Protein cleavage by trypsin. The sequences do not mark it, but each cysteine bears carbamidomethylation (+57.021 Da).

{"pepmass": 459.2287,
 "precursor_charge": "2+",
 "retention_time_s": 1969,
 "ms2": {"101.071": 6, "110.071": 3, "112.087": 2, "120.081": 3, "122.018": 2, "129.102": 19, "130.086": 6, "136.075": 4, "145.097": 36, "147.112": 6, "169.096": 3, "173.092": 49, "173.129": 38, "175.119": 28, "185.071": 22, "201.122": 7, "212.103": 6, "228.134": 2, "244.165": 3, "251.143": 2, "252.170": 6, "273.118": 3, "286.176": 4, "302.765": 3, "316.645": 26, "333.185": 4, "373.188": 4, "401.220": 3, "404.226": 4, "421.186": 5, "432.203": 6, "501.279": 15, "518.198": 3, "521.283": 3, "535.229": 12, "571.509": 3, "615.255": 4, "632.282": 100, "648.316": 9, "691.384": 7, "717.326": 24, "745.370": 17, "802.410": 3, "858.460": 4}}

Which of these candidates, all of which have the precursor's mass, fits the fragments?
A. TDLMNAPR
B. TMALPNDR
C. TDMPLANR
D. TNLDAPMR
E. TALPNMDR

E
Match counts for b and y ions: 1 for A, 1 for B, 1 for C, 1 for D and 9 for E.

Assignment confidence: 0.98
Fragment annotation: imm R-17 = 112.09, a(2) = 145.10, b(2) = 173.09, y(1) = 175.12, int(PN) = 212.10, y(2)-17 = 273.12, b(3) = 286.18, y(5)(2+) = 316.65, y(6)(2+) = 373.19, y(3) = 421.19, y(4)-17 = 518.20, y(4) = 535.23, y(5)-17 = 615.26, y(5) = 632.28, y(6) = 745.37